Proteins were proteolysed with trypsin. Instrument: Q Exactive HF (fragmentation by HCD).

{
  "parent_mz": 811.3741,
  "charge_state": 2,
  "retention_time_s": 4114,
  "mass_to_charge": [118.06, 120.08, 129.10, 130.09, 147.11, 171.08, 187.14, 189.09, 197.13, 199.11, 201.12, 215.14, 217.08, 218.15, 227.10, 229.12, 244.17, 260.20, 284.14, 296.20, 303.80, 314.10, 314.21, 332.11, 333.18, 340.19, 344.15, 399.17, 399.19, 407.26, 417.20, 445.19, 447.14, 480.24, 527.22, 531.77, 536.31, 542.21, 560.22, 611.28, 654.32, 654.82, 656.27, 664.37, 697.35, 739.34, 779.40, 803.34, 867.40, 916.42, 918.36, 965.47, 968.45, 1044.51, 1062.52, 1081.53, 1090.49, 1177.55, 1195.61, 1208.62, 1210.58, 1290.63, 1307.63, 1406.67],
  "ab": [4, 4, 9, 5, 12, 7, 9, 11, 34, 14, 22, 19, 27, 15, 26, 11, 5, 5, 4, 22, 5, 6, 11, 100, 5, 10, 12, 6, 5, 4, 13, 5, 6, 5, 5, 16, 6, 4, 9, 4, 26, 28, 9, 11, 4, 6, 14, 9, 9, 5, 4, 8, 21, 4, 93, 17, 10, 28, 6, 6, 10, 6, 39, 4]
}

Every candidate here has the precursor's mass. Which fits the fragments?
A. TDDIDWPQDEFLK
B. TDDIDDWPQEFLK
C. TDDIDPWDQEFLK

Answer: C
Matched b and y ion counts: 13 for A, 13 for B and 15 for C.

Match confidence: 0.99
Ion assignments: Imm-F at 120.08, y1-H2O at 129.10, y1-NH3 at 130.09, y1 at 147.11, a2 at 189.09, internal DI-CO at 201.12, b2 at 217.08, internal DI at 229.12, y2 at 260.20, internal PW at 284.14, b3-H2O at 314.10, b3 at 332.11, internal DDI at 344.15, internal DPW at 399.17, y3 at 407.26, a4 at 417.20, b4 at 445.19, internal PWDQ at 527.22, y8^2 at 531.77, y4 at 536.31, b5-H2O at 542.21, b5 at 560.22, internal PWDQE at 656.27, y5 at 664.37, y6 at 779.40, internal PWDQEF at 803.34, y7 at 965.47, y8-H2O at 1044.51, y8 at 1062.52, y9 at 1177.55, y10 at 1290.63